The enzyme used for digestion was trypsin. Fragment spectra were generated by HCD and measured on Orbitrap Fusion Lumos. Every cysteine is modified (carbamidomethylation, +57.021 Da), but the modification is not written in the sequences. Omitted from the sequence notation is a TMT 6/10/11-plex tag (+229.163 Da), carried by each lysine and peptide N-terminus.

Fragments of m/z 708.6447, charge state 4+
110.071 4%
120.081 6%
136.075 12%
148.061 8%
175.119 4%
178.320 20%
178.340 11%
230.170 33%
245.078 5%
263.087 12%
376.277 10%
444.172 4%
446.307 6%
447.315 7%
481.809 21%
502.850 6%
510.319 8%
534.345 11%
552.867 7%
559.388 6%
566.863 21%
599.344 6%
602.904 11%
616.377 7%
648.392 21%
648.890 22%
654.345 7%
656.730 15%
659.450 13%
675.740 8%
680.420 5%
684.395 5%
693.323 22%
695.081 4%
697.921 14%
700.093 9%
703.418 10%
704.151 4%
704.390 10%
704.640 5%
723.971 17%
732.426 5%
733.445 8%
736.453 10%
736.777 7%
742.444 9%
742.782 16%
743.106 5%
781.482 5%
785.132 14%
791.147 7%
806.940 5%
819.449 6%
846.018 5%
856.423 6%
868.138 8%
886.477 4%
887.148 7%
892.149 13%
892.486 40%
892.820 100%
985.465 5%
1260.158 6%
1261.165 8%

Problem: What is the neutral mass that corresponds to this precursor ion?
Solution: Neutral mass = 4 × (m/z − 1.00728) = 2830.550 Da.

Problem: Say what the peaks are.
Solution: y1 (376.28); y3 (534.35); y4^2+ (446.31); y5^2+ (502.85); y6^2+ (559.39); y7^2+ (602.90); y8^2+ (659.45); y9^2+ (723.97); y10^2+ (781.48); y11^2+ (846.02); y12^3+ (616.38); b3 (654.35); b5 (856.42); b6 (985.47); b9^2+ (693.32); b17^3+ (819.45); prec-H2O^4+ (704.15); prec-NH3^4+ (704.39); F immonium (120.08); Y immonium (136.08); whole tag (230.17); prec-NH3^4+ M+1 (704.64)

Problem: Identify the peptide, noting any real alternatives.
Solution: FNYMAEREDELSLIKGTK
Estimated confidence: firm, 99%

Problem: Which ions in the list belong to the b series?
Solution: b3, b5, b6, b9 and b17.

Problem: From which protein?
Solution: SH2/SH3 adapter protein NCK1 (NCK1, P16333), residues 115 to 132.